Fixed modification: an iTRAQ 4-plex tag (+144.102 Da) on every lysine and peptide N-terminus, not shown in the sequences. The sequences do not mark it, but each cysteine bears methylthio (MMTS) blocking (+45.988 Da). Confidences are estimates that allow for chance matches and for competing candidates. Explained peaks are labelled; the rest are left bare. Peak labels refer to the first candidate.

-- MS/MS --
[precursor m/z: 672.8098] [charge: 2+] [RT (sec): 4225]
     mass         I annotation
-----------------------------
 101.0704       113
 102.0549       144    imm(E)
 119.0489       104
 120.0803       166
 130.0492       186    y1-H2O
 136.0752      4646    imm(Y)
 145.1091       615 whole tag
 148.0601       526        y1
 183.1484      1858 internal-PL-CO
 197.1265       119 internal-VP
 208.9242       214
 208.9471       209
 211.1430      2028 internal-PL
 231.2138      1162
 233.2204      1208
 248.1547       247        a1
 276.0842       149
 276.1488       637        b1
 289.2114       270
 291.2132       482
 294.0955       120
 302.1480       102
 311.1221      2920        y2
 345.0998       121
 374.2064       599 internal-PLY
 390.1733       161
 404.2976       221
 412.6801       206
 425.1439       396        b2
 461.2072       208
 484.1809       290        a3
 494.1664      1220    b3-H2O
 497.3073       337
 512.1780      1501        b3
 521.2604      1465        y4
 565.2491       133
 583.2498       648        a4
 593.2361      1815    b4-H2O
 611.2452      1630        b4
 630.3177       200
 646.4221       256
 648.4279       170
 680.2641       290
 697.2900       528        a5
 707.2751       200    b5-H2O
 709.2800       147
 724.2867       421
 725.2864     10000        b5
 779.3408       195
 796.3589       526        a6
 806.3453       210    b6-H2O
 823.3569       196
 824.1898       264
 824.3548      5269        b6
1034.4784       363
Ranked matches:
#1 MCSVNVPLYE, high
Modifications: only the fixed ones | Chemical formula: C55[13C]3H93N12[15N]O17S3 | Calculated monoisotopic mass: 1343.6046 Da | Precursor mass error: +0.4 ppm | Explained intensity: 83% | Bond coverage: 8 of 9 | Neutral mass: 1343.605 Da

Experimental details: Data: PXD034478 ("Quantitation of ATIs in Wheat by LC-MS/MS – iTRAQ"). The study's record names Triticum aestivum and Triticum turgidum subsp. durum. Conditions of this sample: material: wholemeal flour (grain); extract: total extractable protein (50% 1-propanol, Tris-HCl, DTT), tryptic peptides; itraq mix: control cultivar (114, 116) and ATI-silenced line (115, 117). enzyme=trypsin. The data come from Q Exactive HF.